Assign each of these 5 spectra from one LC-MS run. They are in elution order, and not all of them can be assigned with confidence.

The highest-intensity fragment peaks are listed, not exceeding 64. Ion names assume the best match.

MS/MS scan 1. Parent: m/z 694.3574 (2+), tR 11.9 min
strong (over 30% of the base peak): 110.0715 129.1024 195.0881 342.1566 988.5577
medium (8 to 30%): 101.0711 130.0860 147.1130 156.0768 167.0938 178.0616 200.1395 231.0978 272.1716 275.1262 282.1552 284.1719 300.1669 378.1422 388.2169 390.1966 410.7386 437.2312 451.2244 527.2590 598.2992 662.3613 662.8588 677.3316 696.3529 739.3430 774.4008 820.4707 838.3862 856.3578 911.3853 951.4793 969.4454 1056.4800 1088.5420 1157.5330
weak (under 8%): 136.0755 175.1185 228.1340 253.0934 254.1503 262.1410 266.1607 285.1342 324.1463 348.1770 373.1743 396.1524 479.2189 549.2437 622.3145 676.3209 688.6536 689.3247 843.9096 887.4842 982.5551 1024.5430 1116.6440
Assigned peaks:
147.1130 → y1+
300.1669 → y2+
437.2312 → y3+
195.0881 → b2+
342.1566 → b3+
479.2189 → b4+
739.3430 → b6+
838.3862 → b7+
951.4793 → b8+
1088.5420 → b9+
129.1024 → y1-H2O+
130.0860 → y1-NH3+
282.1552 → y2-H2O+
982.5551 → y8-CH4SO+
324.1463 → b3-H2O+
774.4008 → b7-CH4SO+
887.4842 → b8-CH4SO+
1024.5430 → b9-CH4SO+
167.0938 → a2+
451.2244 → a4+
662.3613 → p-CH4SO++
110.0715 → imm. H
662.8588 → p-CH4SO++ M+1
ID: GHFHM(ox)IVIHH(ox)K - tentative, 60% / GHFHM(ox)IVIH(ox)HK - doubtful, 10%
The fragments leave the site open.

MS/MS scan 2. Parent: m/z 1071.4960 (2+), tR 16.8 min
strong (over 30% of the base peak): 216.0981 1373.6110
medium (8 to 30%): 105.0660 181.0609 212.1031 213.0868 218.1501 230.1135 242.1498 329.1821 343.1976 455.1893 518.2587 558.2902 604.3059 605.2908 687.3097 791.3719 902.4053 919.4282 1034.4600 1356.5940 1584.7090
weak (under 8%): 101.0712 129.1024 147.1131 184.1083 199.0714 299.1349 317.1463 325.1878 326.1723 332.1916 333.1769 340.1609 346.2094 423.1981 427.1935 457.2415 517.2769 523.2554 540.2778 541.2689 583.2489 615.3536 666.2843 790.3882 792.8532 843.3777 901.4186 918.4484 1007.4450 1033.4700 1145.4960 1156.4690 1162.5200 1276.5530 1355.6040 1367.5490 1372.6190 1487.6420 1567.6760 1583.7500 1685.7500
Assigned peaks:
147.1131 → y1+
218.1501 → y2+
333.1769 → y3+
518.2587 → y5+
605.2908 → y6+
791.3719 → y7+
919.4282 → y8+
1034.4600 → y9+
1162.5200 → y10+
1276.5530 → y11+
1373.6110 → y12+
687.3097 → y12++
1487.6420 → y13+
1584.7090 → y14+
792.8532 → y14++
1685.7500 → y15+
843.3777 → y15++
216.0981 → b2+
329.1821 → b3+
457.2415 → b4+
558.2902 → b5+
129.1024 → y1-H2O+
901.4186 → y8-H2O+
902.4053 → y8-NH3+
1145.4960 → y10-NH3+
1355.6040 → y12-H2O+
1356.5940 → y12-NH3+
1567.6760 → y14-NH3+
199.0714 → b2-NH3+
540.2778 → b5-H2O+
541.2689 → b5-NH3+
184.1083 → int. PN-CO
212.1031 → int. PN
230.1135 → int. QT
242.1498 → int. QI
325.1878 → int. IQT-H2O
340.1609 → int. PNQ
343.1976 → int. IQT
423.1981 → int. PNPN
455.1893 → int. PNQD
583.2489 → int. PNQDQ
666.2843 → int. PNPNQD
101.0712 → imm. Q
ID: SQIQTPNPNQDQWSGQN(deam)AK - fairly confident, 95%

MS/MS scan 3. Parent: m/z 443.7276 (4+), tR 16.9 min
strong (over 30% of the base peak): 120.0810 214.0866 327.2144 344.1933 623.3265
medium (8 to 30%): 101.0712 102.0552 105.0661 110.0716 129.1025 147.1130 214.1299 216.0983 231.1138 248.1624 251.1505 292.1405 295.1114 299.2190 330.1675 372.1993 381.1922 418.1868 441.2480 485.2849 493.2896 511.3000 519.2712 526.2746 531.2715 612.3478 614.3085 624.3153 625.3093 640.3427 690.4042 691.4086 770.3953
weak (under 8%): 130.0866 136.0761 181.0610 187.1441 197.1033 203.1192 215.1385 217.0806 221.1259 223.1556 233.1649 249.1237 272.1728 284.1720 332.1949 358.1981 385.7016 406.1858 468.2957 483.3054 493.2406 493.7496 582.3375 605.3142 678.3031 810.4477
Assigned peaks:
147.1130 → y1+
332.1949 → y3+
526.2746 → y4+
623.3265 → y5+
770.3953 → y6+
385.7016 → y6++
214.1299 → b2+
327.2144 → b3+
511.3000 → b5+
640.3427 → b6+
129.1025 → y1-H2O+
130.0866 → y1-NH3+
197.1033 → b2-NH3+
493.2896 → b5-H2O+
299.2190 → a3+
483.3054 → a5+
612.3478 → a6+
101.0712 → imm. Q
102.0552 → imm. E
110.0716 → imm. H
120.0810 → imm. F
ID: GRLPSEFSQFPH(cam)GQK - leaning, 75%

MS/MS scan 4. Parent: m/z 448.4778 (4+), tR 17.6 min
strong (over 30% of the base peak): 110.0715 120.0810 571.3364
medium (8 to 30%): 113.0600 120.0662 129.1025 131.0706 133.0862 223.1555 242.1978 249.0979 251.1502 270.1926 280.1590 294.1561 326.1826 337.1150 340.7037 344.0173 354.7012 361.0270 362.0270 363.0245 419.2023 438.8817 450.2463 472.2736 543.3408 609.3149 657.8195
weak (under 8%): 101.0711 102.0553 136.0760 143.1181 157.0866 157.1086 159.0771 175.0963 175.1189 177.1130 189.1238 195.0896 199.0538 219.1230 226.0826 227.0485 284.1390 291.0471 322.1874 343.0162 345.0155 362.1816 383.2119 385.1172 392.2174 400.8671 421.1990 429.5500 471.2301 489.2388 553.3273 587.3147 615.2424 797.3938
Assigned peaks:
120.0662 → y1+
489.2388 → y8++
251.1502 → b2+
322.1874 → b3+
450.2463 → b4+
294.1561 → b5++
657.8195 → b11++
438.8817 → b11+++
471.2301 → b12+++
102.0553 → y1-H2O+
223.1555 → a2+
101.0711 → imm. Q
110.0715 → imm. H
120.0810 → imm. F
ID: HLAQHLNNDRN(deam)PLFT - tentative, 45% / HLAQHLNN(deam)DRNPLFT - doubtful, 35% / HLAQHLN(deam)NDRNPLFT - doubtful, 15%
The fragments leave the site open.

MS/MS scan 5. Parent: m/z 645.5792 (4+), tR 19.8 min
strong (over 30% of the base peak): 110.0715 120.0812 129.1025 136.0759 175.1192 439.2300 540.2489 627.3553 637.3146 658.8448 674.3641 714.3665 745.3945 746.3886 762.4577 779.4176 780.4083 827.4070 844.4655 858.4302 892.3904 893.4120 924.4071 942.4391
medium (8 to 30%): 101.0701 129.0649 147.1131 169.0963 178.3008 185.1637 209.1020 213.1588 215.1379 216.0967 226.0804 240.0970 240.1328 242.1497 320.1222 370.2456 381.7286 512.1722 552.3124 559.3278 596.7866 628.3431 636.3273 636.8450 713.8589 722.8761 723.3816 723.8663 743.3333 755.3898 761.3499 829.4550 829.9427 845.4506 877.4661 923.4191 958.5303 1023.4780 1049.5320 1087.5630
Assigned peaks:
175.1192 → y1+
559.3278 → y4+
674.3641 → y5+
745.3945 → y6+
844.4655 → y7+
658.8448 → y11++
722.8761 → y12++
779.4176 → y13++
636.3273 → y16+++
923.4191 → b9+
713.8589 → y12-H2O++
714.3665 → y12-NH3++
240.1328 → b2-NH3+
743.3333 → b8-NH3+
101.0701 → imm. Q
136.0759 → imm. Y
723.3816 → y12++ M+1
ID: KQGGSQSSYVLQTEELVAN(deam)KQQR - leaning, 75% / KQGGSQSSYVLQTEELVANKQQ(deam)R - doubtful, 5% / KQGGSQSSYVLQTEELVANKQ(deam)QR - doubtful, 5%
The fragments leave the site open.

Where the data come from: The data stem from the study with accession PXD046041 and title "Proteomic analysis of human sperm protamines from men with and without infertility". The material is from Homo sapiens. The study assesses protamine isoforms and post-translational modifications in human sperm to find how they differ in infertile men with reduced sperm motility or low sperm count. Sperm from fertile normozoospermic men, infertile asthenozoospermic men and infertile oligoasthenoteratozoospermic men were analysed by top-down and bottom-up LC-MS. These bottom-up runs digest gel-isolated protamine bands with trypsin, chymotrypsin or elastase. Recorded for this sample: material: sperm; extract: acid-extracted protamines, gel bands of protamine 1 and 2. The enzyme used for digestion was trypsin. Note that the instrument was Orbitrap Fusion Lumos.